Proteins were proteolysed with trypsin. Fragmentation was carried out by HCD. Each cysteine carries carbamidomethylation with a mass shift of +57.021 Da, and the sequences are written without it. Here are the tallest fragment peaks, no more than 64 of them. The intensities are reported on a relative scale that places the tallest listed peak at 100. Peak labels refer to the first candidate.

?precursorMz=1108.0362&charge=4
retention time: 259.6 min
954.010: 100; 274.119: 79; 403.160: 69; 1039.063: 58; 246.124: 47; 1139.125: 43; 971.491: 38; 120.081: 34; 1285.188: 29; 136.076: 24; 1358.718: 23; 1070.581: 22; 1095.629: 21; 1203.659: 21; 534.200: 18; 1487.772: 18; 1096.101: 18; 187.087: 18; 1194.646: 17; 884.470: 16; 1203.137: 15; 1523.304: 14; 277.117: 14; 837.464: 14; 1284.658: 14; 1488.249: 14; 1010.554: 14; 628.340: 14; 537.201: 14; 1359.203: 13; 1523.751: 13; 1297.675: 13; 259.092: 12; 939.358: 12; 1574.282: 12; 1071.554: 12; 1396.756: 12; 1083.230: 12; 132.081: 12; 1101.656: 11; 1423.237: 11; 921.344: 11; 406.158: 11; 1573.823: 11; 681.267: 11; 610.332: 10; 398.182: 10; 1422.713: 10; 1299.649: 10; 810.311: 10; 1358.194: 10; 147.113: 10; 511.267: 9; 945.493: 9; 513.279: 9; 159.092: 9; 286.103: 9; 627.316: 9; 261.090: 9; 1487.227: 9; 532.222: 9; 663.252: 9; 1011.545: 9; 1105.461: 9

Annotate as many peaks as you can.
* 147.113 = y1
* 513.279 = y5
* 627.316 = y6
* 884.470 = y9
* 971.491 = y10
* 1297.675 = y13
* 1396.756 = y14
* 954.010 = y18^2
* 1010.554 = y19^2
* 1039.063 = y20^2
* 1139.125 = y22^2
* 1203.137 = y23^2
* 1284.658 = y24^2
* 1358.194 = y25^2
* 1422.713 = y26^2
* 274.119 = b2
* 403.160 = b3
* 534.200 = b4
* 681.267 = b5
* 810.311 = b6
* 939.358 = b7
* 945.493 = y18-NH3^2
* 1194.646 = y23-NH3^2
* 663.252 = b5-H2O
* 921.344 = b7-H2O
* 246.124 = a2
* 259.092 = internal-EE
* 261.090 = internal-EM
* 277.117 = internal-FE
* 398.182 = internal-PYH
* 406.158 = internal-FEE
* 511.267 = internal-IPYH
* 537.201 = internal-EMFE
* 610.332 = internal-PYHIV
* 120.081 = immonium F
* 136.076 = immonium Y
* 159.092 = immonium W

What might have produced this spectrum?
  SWEMFEEMITTAEEFYQSLGIPYHIVNIVSGSLNHAASK, 99%

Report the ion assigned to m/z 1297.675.
m/z 1297.675 is assigned as y13, that is, the last 13 residues (NIVSGSLNHAASK), charge 1+.

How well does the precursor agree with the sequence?
Referenced to the computed m/z of 1108.0343, the error is +1.7 ppm.

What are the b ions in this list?
b2, b3, b4, b5, b6 and b7.